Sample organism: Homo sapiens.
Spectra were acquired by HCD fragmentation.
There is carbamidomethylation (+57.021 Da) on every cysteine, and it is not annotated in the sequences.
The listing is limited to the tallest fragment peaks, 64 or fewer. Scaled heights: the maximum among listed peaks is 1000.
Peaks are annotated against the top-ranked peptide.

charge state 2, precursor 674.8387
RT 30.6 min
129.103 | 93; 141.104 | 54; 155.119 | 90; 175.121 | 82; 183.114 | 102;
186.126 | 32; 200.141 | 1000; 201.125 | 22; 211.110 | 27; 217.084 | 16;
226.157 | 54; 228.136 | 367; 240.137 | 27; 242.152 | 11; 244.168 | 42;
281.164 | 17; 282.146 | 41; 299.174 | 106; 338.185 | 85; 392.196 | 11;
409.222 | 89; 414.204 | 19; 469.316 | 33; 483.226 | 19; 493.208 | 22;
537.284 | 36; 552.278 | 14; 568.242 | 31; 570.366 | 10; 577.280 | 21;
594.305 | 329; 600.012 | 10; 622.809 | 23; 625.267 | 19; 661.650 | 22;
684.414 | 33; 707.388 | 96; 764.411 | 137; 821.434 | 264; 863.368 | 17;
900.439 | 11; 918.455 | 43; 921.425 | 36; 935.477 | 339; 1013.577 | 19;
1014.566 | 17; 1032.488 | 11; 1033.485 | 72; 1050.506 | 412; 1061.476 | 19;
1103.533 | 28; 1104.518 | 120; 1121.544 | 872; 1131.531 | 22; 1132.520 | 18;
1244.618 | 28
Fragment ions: 175.121 [y1] | 338.185 [y2] | 409.222 [y3] | 537.284 [y4] | 594.305 [y5] | 707.388 [y6] | 764.411 [y7] | 821.434 [y8] | 935.477 [y9] | 1050.506 [y10] | 1121.544 [y11] | 228.136 [b2] | 299.174 [b3] | 414.204 [b4] | 392.196 [y3-NH3] | 577.280 [y5-NH3] | 918.455 [y9-NH3] | 1032.488 [y10-H2O] | 1033.485 [y10-NH3] | 1103.533 [y11-H2O] | 1104.518 [y11-NH3] | 211.110 [b2-NH3] | 281.164 [b3-H2O] | 282.146 [b3-NH3] | 568.242 [b6-NH3] | 625.267 [b7-NH3] | 200.141 [a2]
Putative peptide: NIADNGGLGQAYR
Assignment confidence: very high, 99%
Close rivals: none close
Modified residues: none
Molecular formula: C56H89N19O20
Calculated monoisotopic mass: 1347.6531 Da
Mass error: +7.2 ppm
Cleavages seen: 11 of 12
From protein: Neprilysin (MME, P08473)
Protein positions: 648-660
Organism: Homo sapiens